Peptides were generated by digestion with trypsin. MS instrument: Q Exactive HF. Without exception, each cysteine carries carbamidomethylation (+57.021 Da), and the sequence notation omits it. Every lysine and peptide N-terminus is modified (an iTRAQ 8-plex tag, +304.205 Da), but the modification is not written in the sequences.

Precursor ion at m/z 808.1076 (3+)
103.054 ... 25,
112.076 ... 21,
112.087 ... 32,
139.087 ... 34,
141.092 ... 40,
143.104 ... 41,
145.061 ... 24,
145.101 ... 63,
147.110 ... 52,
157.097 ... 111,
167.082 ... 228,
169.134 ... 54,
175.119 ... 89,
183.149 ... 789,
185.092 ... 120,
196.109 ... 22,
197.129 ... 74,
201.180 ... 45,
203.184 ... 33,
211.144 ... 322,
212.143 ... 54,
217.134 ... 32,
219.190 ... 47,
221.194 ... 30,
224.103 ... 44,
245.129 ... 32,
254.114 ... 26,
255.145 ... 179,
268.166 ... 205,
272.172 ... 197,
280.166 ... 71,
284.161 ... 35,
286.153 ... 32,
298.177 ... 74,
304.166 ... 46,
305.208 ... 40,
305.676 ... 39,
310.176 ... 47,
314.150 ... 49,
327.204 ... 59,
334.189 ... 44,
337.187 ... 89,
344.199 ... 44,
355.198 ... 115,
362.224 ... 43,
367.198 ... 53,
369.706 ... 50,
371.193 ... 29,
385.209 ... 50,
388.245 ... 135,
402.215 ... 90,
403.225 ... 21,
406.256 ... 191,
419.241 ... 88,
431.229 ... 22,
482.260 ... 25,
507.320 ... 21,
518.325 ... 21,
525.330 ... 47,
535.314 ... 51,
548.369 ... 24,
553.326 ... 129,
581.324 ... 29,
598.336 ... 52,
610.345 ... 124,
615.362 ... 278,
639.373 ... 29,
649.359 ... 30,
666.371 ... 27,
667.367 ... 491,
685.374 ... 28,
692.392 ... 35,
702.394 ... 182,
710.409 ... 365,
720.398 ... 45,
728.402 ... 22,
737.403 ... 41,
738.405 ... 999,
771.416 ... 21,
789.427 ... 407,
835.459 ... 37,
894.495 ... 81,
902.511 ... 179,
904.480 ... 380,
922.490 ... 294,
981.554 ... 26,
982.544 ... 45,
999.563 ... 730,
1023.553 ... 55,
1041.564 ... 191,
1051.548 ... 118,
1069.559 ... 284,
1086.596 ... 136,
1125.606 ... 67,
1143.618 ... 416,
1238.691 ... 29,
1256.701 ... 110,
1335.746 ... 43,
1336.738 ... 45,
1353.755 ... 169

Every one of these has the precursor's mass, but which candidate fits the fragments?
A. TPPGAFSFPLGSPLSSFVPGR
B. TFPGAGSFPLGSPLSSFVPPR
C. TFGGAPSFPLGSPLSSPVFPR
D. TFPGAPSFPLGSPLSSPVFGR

TFGGAPSFPLGSPLSSPVFPR, listed as C.

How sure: 0.99
Fragment annotation: imm R-NH3 at 112.09, internal GS at 145.06, internal PS-CO at 157.10, internal PS-H2O at 167.08, internal PV-CO at 169.13, y1 at 175.12, internal PL-CO at 183.15, internal PS at 185.09, internal PV at 197.13, internal PL at 211.14, internal FP-CO at 217.13, internal FP at 245.13, y2-NH3 at 255.15, internal PLG at 268.17, y2 at 272.17, internal SPL-H2O at 280.17, internal SPV at 284.16, internal SPL at 298.18, internal PVF at 344.20, internal PLGS at 355.20, internal SSPV at 371.19, internal SPLS at 385.21, y3-NH3 at 402.22, b1 at 406.26, y3 at 419.24, internal SPVF at 431.23, internal PLSSP at 482.26, a2 at 525.33, b2-H2O at 535.31, b2 at 553.33, y5-NH3 at 598.34, b3 at 610.35, y5 at 615.36, a4 at 639.37, b4-H2O at 649.36, b4 at 667.37, y6-NH3 at 685.37, y6 at 702.39, b5-H2O at 720.40, b5 at 738.41, y7-H2O at 771.42, y7 at 789.43, b6 at 835.46, a7 at 894.50, y8 at 902.51, b7-H2O at 904.48, b7 at 922.49, y9-H2O at 981.55, y9-NH3 at 982.54, y9 at 999.56, a8 at 1041.56, b8-H2O at 1051.55, b8 at 1069.56, y10 at 1086.60, y11-H2O at 1125.61, y11 at 1143.62, y12-H2O at 1238.69, y12 at 1256.70, y13-H2O at 1335.75, y13-H2O isotope at 1336.74, y13 at 1353.76